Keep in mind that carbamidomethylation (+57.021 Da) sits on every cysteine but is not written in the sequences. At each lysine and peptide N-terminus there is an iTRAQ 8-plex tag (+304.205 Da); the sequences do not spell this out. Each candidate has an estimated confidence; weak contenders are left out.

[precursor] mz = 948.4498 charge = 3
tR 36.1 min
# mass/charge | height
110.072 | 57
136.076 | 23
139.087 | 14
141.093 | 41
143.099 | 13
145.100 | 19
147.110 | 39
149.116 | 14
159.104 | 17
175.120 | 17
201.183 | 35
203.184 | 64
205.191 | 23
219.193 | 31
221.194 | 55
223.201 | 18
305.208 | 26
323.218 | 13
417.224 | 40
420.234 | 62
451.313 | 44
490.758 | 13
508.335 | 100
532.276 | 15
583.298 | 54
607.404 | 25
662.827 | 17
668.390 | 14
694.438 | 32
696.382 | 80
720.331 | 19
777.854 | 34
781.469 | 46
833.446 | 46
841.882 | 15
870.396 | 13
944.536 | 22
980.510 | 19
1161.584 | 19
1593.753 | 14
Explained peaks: 110.072 is imm H, 136.076 is imm Y, 417.224 is b4²⁺, 420.234 is b1, 451.313 is y1, 490.758 is b5²⁺, 508.335 is y2, 532.276 is b6-H2O²⁺, 583.298 is b2, 607.404 is y3, 662.827 is b8²⁺, 668.390 is a3, 694.438 is y4, 696.382 is b3, 720.331 is b9²⁺, 777.854 is b10²⁺, 781.469 is y5, 833.446 is b4, 841.882 is b11²⁺, 870.396 is b12²⁺, 944.536 is y6, 980.510 is b5, 1161.584 is y8
Candidate peptides:
  DYIHFTQDDN(deam)QGCYSSVGK | good, 95%
PTMs: deamidation on N10
Elemental formula: C109[13C]14H183N31[15N]2O42S
Calculated monoisotopic mass: 2842.3329 Da
Precursor mass error: -1.9 ppm
Backbone bonds with an ion: 16 of 18
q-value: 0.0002
Protein: Metalloendopeptidase (C7M84_021846, A0A423S926)
Protein's organism: Penaeus vannamei
Neutral mass: 2842.328 Da
Order taken from the database: T6-D8

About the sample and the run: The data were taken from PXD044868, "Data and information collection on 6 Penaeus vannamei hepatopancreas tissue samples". Sample: Penaeus vannamei. Experimental condition: material: hepatopancreas; treatment: white spot syndrome virus infection; time: 12 h post infection. The sample was digested using trypsin. The spectra were recorded on Q Exactive HF.